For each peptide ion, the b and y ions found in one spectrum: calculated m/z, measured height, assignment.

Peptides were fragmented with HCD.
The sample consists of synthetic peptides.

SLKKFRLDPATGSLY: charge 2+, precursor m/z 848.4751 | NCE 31
[182.081,128] y(1)+
[201.123,148] b(2)+
[295.165,229] y(2)+
[329.218,27] b(3)+
[382.197,15] y(3)+
[439.219,16] y(4)+
[457.313,37] b(4)+
[494.801,113] b(8)++
[540.266,80] y(5)+
[543.327,31] b(9)++
[578.846,162] b(10)++
[604.382,39] b(5)+
[629.369,267] b(11)++
[657.880,380] b(12)++
[684.370,36] y(12)++
[701.396,894] b(13)++
[708.356,423] y(7)+
[748.417,90] y(13)++
[757.938,599] b(14)++
[760.483,66] b(6)+
[823.383,12] y(8)+
[873.567,59] b(7)+
[988.594,999] b(8)+
[1085.647,21] b(9)+
[1092.568,46] y(10)+
[1156.684,164] b(10)+
[1239.637,184] y(11)+
[1257.731,42] b(11)+
[1314.753,83] b(12)+
[1367.732,160] y(12)+
[1401.785,115] b(13)+
[1495.827,25] y(13)+
[1514.869,16] b(14)+

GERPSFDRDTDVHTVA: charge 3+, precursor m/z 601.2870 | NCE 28
[187.071,16] b(2)+
[189.123,100] y(2)+
[290.171,53] y(3)+
[343.172,42] b(3)+
[427.230,40] y(4)+
[473.230,17] b(8)++
[507.254,42] y(9)++
[526.298,110] y(5)+
[530.744,36] b(9)++
[581.268,14] b(10)++
[638.781,999] b(11)++
[674.326,21] b(6)+
[688.315,649] b(12)++
[730.344,39] y(13)++
[756.845,555] b(13)++
[789.353,56] b(7)+
[807.369,89] b(14)++
[808.395,32] y(14)++

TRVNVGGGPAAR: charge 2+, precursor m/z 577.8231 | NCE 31
[175.119,937] y(1)+
[246.156,54] y(2)+
[258.156,268] b(2)+
[371.204,73] b(8)++
[419.730,171] b(9)++
[455.249,209] b(10)++
[471.267,146] y(5)+
[527.299,138] y(11)++
[528.289,174] y(6)+
[585.310,999] y(7)+
[684.379,371] y(8)+
[741.400,528] b(8)+
[798.422,484] y(9)+
[897.490,895] y(10)+
[909.490,416] b(10)+
[980.527,676] b(11)+

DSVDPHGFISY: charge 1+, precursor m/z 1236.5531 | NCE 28
[203.066,6] b(2)+
[269.113,6] y(2)+
[302.135,8] b(3)+
[382.197,9] y(3)+
[417.162,22] b(4)+
[514.214,21] b(5)+
[586.287,14] y(5)+
[651.273,180] b(6)+
[708.295,165] b(7)+
[723.346,100] y(6)+
[820.399,999] y(7)+
[855.363,368] b(8)+
[935.426,48] y(8)+
[968.447,324] b(9)+
[1034.494,15] y(9)+
[1055.479,103] b(10)+
[1121.526,42] y(10)+

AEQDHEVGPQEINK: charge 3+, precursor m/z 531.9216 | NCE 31
[147.113,171] y(1)+
[201.087,626] b(2)+
[261.156,517] y(2)+
[316.174,9] y(5)++
[329.146,29] b(3)+
[355.641,156] b(6)++
[364.701,796] y(6)++
[374.240,259] y(3)+
[393.211,271] y(7)++
[405.175,11] b(7)++
[433.686,45] b(8)++
[442.745,10] y(8)++
[482.212,75] b(9)++
[503.282,437] y(4)+
[507.267,15] y(9)++
[546.241,54] b(10)++
[575.796,310] y(10)++
[581.231,141] b(5)+
[610.763,71] b(11)++
[631.341,322] y(5)+
[633.310,232] y(11)++
[697.339,624] y(12)++
[710.274,558] b(6)+
[728.394,549] y(6)+
[761.860,410] y(13)++
[785.415,999] y(7)+
[809.342,383] b(7)+
[866.364,693] b(8)+
[884.484,308] y(8)+
[1013.526,151] y(9)+
[1091.475,14] b(10)+
[1220.518,32] b(11)+